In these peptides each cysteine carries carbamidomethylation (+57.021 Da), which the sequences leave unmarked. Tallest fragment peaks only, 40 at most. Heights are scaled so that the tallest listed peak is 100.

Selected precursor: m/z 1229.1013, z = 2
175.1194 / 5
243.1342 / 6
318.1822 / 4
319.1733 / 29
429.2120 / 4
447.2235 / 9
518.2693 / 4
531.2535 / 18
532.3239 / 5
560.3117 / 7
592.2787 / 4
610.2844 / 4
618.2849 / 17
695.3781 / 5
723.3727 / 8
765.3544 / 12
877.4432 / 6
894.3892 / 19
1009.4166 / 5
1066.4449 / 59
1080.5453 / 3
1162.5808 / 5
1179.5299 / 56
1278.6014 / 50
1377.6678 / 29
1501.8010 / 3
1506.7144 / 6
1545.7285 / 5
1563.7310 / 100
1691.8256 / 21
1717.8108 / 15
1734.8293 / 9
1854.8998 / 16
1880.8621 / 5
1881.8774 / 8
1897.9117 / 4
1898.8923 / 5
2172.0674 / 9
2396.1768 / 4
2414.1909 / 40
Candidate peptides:
* LEFGLYK[+43.0058]GEVVLGDEFSPDGSR - 0.90
Modified residues: carbamylation on K7 | Formula: C110H165N27O37 | Monoisotopic mass: 2456.1860 Da | Precursor mass error: +0.8 ppm | Share of listed intensity explained: 81% | Bonds covered: 17 of 21 | Observed mass: 2456.188 Da | Residues the ladder does not order: L1-E2, F3-G4, P18-D19, G20-S21
Annotated peaks:
- 175.1194: y1+
- 243.1342: b2+
- 318.1822: int. FGL
- 319.1733: y3+
- 429.2120: b4-H2O+
- 447.2235: b4+
- 531.2535: y5+
- 560.3117: b5+
- 618.2849: y6+
- 695.3781: a6+
- 723.3727: b6+
- 765.3544: y7+
- 877.4432: b7-NH3+
- 894.3892: y8+
- 1009.4166: y9+
- 1066.4449: y10+
- 1080.5453: b9+
- 1162.5808: b10-NH3+
- 1179.5299: y11+
- 1278.6014: y12+
- 1377.6678: y13+
- 1506.7144: y14+
- 1545.7285: y15-H2O+
- 1563.7310: y15+
- 1717.8108: y16-NH3+
- 1734.8293: y16+
- 1880.8621: y17-NH3+
- 1881.8774: y17-NH3+ 13C
- 1897.9117: y17+

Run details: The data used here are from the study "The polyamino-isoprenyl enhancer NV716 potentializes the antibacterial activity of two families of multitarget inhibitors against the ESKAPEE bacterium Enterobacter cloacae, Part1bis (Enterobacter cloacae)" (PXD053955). Sample: Enterobacter cloacae. Cells treated overnight with probe plus NV716 were bead-lysed, clicked to desthiobiotin-PEG3-azide and enriched on streptavidin. Proteins ran briefly into a NuPAGE gel and were trypsin digested. LC-MS/MS ran on a Q Exactive Plus with HCD, label-free quantification. Experimental condition: strain: ATCC 23355; material: cell lysate; extract: streptavidin enrichment of click-labelled proteins. The proteins underwent trypsin digestion. Which instrument? Q Exactive Plus. Fragment peaks have been charge-reduced to 1+ wherever their charge could be determined.